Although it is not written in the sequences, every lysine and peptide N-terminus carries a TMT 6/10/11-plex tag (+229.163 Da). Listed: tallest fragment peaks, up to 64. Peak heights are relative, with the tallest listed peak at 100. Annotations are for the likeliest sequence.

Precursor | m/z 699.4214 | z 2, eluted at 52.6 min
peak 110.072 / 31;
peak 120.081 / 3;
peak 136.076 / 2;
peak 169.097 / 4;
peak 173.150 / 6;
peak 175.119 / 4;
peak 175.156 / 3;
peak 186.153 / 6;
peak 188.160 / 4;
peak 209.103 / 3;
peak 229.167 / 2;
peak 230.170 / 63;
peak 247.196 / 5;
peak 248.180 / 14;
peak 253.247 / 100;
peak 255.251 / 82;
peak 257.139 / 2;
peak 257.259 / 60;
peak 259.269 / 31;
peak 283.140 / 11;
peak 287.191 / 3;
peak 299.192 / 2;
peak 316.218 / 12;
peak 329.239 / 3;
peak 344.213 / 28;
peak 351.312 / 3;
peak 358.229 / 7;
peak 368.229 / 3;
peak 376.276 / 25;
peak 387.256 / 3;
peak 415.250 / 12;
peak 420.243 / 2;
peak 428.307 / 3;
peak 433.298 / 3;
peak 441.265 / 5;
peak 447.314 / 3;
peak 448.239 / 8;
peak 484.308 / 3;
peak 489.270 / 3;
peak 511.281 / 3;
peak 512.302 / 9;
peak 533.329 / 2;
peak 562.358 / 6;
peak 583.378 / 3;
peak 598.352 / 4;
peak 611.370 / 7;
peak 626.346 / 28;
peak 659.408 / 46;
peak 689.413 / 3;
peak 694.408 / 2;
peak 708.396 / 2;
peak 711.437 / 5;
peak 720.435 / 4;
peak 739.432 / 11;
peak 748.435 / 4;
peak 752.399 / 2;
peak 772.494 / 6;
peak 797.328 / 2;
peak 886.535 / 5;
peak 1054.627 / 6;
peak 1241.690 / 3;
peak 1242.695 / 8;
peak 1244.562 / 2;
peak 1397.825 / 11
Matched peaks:
- 230.17: tag ion
- 283.14: internal PAN
- 316.22: a1
- 344.21: b1
- 376.28: y1
- 441.27: b2
- 484.31: a3
- 512.30: b3
- 562.36: y2
- 598.35: a4
- 626.35: b4
- 659.41: y3
- 711.44: a5
- 739.43: b5
- 772.49: y4
- 886.54: y5
- 1054.63: y7
- 1397.83: parent
Interpretation: NPANLPWK
Chance of being right: 99%
Mods: only the fixed ones; Molecular formula: C60[13C]8H106N14[15N]2O15; Calculated monoisotopic mass: 1396.8233 Da; Share of listed intensity explained: 38%

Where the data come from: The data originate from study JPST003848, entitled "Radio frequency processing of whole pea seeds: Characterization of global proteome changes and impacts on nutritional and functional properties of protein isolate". In terms of species, the sample is from Lathyrus oleraceus subsp. oleraceus. Experimental condition: material: seed protein isolate. Proteins were proteolysed with trypsin. Instrument for these spectra: Q Exactive.